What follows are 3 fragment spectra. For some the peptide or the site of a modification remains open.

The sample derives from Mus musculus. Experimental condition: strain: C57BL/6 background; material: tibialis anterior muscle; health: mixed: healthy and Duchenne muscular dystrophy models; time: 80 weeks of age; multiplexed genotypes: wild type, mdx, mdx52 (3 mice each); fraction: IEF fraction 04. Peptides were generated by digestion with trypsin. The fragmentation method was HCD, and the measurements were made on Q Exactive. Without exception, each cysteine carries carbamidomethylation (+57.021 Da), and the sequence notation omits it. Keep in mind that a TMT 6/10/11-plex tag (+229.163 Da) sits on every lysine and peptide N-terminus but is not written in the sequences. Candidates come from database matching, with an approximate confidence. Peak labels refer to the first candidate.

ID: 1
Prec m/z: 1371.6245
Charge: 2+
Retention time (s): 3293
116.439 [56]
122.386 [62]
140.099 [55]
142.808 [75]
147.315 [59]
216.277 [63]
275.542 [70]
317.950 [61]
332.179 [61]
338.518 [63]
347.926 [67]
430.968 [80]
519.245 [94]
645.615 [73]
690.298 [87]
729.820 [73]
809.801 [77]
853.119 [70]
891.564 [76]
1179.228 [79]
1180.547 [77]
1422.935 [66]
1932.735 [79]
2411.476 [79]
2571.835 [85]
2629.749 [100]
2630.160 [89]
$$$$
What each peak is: nothing assigned
Top candidate: no reliable match

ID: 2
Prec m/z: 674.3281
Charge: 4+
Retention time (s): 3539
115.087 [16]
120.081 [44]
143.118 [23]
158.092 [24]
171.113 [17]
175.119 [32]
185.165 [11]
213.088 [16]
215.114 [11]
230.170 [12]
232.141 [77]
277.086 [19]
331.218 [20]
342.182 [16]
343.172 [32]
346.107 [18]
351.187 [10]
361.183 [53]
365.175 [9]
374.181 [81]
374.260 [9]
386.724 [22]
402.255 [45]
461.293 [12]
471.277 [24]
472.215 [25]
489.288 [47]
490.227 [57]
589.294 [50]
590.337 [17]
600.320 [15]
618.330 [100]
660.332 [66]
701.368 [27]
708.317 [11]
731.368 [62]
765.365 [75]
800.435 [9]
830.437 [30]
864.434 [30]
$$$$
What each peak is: nothing assigned
Top candidate: unassigned

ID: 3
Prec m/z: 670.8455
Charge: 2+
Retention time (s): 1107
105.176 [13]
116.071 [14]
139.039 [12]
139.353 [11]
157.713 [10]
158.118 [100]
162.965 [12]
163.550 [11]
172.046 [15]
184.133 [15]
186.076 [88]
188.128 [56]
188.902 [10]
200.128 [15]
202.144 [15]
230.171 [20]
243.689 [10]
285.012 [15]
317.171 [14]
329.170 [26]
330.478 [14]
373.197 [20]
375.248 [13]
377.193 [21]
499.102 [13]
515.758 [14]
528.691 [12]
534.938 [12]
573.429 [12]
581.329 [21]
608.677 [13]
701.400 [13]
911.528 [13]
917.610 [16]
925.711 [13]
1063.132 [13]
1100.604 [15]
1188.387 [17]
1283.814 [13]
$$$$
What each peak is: nothing assigned
Top candidate: none found